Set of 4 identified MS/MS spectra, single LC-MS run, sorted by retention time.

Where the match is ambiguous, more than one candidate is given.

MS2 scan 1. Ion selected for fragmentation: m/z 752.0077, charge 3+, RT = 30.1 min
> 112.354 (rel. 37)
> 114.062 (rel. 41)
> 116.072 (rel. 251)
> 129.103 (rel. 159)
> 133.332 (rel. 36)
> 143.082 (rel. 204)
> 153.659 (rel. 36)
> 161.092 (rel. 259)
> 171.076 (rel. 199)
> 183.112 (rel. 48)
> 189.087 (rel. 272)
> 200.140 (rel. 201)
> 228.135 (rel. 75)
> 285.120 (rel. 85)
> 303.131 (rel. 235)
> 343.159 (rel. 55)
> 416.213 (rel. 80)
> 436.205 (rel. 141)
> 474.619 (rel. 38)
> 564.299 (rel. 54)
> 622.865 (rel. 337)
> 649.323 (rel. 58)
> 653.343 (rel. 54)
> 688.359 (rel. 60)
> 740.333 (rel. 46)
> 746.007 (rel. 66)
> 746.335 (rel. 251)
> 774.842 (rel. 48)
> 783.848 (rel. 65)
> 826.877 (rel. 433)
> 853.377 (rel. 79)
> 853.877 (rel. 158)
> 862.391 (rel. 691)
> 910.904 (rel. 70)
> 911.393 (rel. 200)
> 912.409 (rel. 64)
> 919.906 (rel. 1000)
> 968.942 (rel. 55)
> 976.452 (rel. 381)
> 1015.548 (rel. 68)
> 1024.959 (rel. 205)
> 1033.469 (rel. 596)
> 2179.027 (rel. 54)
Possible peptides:
  STNLDASENTGNKQDDKSSDK (prob. 0.90)
Peaks accounted for: 129.103 (y1-H2O), 161.092 (a2), 171.076 (b2-H2O), 189.087 (b2), 200.140 (internal NL-CO), 228.135 (internal NL), 285.120 (b3-H2O), 303.131 (b3), 343.159 (internal NLD), 416.213 (b4), 436.205 (y4), 564.299 (y5), 746.007 (precursor-H2O+++), 746.335 (precursor-NH3+++), 774.842 (y14-NH3++), 826.877 (y15++), 853.877 (y16-NH3++), 862.391 (y16++), 910.904 (y17-H2O++), 911.393 (y17-NH3++), 919.906 (y17++), 976.452 (y18++), 1024.959 (y19-NH3++), 1033.469 (y19++)

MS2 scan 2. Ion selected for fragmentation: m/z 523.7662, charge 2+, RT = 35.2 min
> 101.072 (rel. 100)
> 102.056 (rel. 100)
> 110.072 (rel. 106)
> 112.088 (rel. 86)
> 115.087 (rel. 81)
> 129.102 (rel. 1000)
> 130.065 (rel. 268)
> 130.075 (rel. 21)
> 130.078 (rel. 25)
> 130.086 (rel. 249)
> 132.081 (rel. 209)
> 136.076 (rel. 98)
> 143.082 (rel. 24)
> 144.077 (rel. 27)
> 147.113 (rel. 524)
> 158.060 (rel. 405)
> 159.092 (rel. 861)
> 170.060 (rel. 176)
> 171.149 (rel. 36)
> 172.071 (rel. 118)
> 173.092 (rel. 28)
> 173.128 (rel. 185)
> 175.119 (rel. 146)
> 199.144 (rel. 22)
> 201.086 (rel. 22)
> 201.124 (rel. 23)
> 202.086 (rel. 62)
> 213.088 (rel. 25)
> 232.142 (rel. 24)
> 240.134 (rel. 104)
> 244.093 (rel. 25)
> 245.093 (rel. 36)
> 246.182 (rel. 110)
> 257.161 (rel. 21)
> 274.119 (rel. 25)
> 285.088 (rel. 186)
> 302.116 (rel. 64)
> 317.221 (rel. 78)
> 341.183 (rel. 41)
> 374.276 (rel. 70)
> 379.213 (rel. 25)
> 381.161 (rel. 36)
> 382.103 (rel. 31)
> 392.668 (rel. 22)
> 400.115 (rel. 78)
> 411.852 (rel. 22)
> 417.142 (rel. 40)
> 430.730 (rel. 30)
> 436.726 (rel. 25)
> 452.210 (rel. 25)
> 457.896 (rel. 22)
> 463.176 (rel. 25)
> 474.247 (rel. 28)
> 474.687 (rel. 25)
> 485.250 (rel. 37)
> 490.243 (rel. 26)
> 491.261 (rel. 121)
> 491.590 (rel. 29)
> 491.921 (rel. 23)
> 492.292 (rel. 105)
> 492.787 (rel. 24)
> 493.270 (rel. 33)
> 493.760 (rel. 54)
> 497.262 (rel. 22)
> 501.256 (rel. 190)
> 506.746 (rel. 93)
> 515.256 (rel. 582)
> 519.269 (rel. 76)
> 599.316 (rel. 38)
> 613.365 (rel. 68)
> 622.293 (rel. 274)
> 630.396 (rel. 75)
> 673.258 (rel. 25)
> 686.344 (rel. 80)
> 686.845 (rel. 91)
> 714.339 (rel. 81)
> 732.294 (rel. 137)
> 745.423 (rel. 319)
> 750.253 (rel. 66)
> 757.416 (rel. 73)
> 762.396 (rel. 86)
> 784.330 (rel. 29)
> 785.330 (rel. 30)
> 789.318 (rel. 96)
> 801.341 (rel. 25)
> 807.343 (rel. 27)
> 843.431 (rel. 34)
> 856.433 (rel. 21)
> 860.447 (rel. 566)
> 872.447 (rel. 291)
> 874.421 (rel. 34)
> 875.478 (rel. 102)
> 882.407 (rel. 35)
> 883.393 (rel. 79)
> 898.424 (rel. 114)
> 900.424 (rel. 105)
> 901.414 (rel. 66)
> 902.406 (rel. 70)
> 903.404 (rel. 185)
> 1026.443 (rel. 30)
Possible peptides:
  WDDQQKVK (prob. 0.99)
Peaks accounted for: 101.072 (Q immonium), 129.102 (y1-H2O), 130.086 (y1-NH3), 147.113 (y1), 159.092 (W immonium), 246.182 (y2), 274.119 (a2), 302.116 (b2), 374.276 (y3), 392.668 (b6-NH3++), 417.142 (b3), 430.730 (y7++), 515.256 (precursor-NH3++), 613.365 (y5-NH3), 630.396 (y5), 673.258 (b5), 745.423 (y6), 784.330 (b6-NH3), 843.431 (y7-NH3), 860.447 (y7), 882.407 (b7-H2O), 883.393 (b7-NH3), 900.424 (b7)

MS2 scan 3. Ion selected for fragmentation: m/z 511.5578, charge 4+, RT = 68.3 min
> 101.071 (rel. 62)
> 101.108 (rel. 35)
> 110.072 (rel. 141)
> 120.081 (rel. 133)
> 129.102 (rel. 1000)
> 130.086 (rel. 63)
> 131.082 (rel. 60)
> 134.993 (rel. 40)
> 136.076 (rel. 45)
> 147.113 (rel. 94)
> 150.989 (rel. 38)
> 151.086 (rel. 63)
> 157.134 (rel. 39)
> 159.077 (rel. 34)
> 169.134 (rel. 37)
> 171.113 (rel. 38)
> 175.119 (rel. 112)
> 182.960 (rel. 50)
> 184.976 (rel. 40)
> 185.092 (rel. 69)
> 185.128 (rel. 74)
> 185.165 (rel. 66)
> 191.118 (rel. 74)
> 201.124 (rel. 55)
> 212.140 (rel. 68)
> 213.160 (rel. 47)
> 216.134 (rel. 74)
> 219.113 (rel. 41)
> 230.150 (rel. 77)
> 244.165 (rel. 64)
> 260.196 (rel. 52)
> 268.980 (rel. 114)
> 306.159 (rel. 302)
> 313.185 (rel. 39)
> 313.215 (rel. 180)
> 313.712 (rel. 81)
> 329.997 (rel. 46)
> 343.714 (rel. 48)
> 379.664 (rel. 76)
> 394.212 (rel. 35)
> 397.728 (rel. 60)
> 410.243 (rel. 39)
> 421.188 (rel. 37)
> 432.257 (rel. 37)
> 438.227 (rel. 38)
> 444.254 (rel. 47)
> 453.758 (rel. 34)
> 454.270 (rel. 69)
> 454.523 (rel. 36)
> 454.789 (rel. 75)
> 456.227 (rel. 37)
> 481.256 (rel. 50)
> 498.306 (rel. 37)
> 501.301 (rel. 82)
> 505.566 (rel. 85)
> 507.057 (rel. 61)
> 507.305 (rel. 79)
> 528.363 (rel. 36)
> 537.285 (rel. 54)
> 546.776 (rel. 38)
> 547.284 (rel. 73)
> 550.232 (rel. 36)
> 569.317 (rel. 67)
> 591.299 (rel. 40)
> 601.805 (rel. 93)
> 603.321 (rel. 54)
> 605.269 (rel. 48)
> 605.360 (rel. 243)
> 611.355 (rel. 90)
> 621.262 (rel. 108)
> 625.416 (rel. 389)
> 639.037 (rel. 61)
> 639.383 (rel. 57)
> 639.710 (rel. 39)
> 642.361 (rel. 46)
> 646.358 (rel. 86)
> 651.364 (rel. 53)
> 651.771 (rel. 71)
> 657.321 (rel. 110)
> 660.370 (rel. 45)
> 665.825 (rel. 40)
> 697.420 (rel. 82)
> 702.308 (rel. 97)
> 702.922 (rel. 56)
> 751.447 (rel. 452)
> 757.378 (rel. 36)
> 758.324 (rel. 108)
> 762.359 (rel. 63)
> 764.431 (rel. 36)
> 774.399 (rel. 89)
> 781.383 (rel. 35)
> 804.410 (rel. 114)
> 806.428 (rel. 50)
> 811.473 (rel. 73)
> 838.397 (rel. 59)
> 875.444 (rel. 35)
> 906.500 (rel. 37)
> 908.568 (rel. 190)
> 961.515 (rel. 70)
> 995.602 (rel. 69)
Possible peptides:
  KTPSKPPAQLSPSVPKRPK (prob. 0.99)
Peaks accounted for: 101.071 (Q immonium), 101.108 (a1), 129.102 (y1-H2O), 130.086 (y1-NH3), 147.113 (y1), 212.140 (b2-H2O), 230.150 (b2), 244.165 (y2), 313.215 (y5++), 394.212 (internal PPAQ), 410.243 (internal PSKP), 454.270 (y17++++), 454.523 (y17++++ isotope), 454.789 (y8++), 498.306 (y9++), 501.301 (y14+++), 507.057 (precursor-H2O++++), 507.305 (precursor-NH3++++), 528.363 (y4), 605.360 (y17+++), 625.416 (y5), 639.037 (y18+++), 639.383 (b6), 651.364 (b13-H2O++), 660.370 (b13++), 702.922 (y13++), 751.447 (y14++), 908.568 (y8), 995.602 (y9)

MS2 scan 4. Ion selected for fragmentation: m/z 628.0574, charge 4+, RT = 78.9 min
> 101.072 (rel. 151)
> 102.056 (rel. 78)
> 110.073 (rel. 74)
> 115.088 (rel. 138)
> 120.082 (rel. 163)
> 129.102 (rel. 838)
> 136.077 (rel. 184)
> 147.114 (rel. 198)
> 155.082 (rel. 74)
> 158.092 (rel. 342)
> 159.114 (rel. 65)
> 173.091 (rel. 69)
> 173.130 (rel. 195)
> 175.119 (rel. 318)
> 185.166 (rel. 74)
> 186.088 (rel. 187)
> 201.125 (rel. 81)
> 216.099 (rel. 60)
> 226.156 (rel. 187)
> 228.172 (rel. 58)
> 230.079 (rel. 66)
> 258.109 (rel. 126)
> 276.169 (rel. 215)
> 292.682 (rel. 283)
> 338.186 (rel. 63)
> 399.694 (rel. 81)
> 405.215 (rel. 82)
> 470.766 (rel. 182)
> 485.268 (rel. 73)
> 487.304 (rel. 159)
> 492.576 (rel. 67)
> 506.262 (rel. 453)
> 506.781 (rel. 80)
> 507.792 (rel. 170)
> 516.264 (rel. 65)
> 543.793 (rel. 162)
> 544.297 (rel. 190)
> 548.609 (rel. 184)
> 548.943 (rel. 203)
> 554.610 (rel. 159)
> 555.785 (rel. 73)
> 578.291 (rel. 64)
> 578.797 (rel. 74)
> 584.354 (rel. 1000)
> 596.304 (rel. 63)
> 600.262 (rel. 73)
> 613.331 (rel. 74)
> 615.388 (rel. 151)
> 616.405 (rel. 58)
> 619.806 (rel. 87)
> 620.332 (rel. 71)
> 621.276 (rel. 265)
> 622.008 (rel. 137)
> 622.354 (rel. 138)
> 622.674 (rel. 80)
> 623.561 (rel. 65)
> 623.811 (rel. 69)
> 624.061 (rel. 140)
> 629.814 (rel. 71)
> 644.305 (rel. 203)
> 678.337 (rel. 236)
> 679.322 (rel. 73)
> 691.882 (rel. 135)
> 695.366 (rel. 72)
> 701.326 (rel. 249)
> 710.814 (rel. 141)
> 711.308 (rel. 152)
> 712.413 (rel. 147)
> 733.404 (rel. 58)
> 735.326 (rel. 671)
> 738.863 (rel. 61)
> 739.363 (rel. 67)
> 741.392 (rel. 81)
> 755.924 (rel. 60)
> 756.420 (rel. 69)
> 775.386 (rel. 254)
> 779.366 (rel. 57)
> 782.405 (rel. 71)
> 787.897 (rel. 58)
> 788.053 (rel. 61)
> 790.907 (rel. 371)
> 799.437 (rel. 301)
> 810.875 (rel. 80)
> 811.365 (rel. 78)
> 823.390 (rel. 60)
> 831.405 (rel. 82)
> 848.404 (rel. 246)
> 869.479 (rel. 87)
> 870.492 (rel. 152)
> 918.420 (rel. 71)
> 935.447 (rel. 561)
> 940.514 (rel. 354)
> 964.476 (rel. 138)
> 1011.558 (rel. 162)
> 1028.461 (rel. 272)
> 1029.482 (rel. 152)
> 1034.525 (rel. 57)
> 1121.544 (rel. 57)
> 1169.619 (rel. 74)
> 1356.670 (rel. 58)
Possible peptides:
  NASKQDGPMPKPHSVSLNDTETR (prob. 0.99)
Peaks accounted for: 101.072 (Q immonium), 102.056 (E immonium), 110.073 (H immonium), 158.092 (a2), 175.119 (y1), 186.088 (b2), 276.169 (y2), 399.694 (b8++), 405.215 (y3), 492.576 (b14+++), 506.262 (y4), 554.610 (b16+++), 621.276 (y5), 623.561 (precursor-H2O++++), 623.811 (precursor-NH3++++), 624.061 (precursor-NH3++++ isotope), 629.814 (y11++), 644.305 (b6), 678.337 (y12++), 701.326 (b7), 735.326 (y6), 775.386 (y21+++), 782.405 (y14-NH3++), 787.897 (b15++), 790.907 (y14++), 831.405 (b16++), 848.404 (y7), 918.420 (y8-NH3), 935.447 (y8), 1034.525 (y9), 1121.544 (y10)

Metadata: The sample analysed here came from Homo sapiens. Conditions of this sample: strain: HCC1143; material: cells; extract: HLA class I bound peptides (immunoprecipitation); method: Q Exactive. The fragmentation method was HCD.